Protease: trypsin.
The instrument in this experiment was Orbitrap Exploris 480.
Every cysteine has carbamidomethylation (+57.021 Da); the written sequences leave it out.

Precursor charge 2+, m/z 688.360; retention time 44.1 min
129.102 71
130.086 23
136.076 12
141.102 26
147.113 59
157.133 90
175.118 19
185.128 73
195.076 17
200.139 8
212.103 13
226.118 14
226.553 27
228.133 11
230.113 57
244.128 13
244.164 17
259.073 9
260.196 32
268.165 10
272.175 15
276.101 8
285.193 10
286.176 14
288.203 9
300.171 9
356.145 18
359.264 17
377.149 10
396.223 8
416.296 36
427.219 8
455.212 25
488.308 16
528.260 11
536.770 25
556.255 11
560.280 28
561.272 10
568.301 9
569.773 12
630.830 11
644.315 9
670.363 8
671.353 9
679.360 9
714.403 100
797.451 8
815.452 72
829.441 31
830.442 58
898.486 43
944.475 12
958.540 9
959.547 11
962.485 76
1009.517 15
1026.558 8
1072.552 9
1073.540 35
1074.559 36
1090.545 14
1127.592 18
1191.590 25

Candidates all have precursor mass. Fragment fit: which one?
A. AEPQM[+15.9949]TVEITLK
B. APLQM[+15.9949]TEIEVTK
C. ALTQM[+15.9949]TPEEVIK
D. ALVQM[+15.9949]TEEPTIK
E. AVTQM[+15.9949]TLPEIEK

Result: C, ALTQM[+15.9949]TPEEVIK.

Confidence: secure, 99%
Labelled peaks: 129.102 is y1-H2O; 130.086 is y1-NH3; 147.113 is y1; 157.133 is a2; 185.128 is b2; 212.103 is internal-TQ-H2O; 230.113 is internal-TQ; 260.196 is y2; 268.165 is b3-H2O; 276.101 is internal-QM[+15.9949]; 286.176 is b3; 356.145 is internal-PEE; 359.264 is y3; 377.149 is internal-TQM[+15.9949]; 396.223 is b4-H2O; 455.212 is internal-PEEV; 488.308 is y4; 536.770 is y9-H2O++; 561.272 is b5; 568.301 is internal-PEEVI; 679.360 is p-H2O++; 714.403 is y6; 815.452 is y7; 898.486 is y8-CH4SO; 944.475 is y8-H2O; 962.485 is y8; 1090.545 is y9; 1127.592 is y10-CH4SO; 1191.590 is y10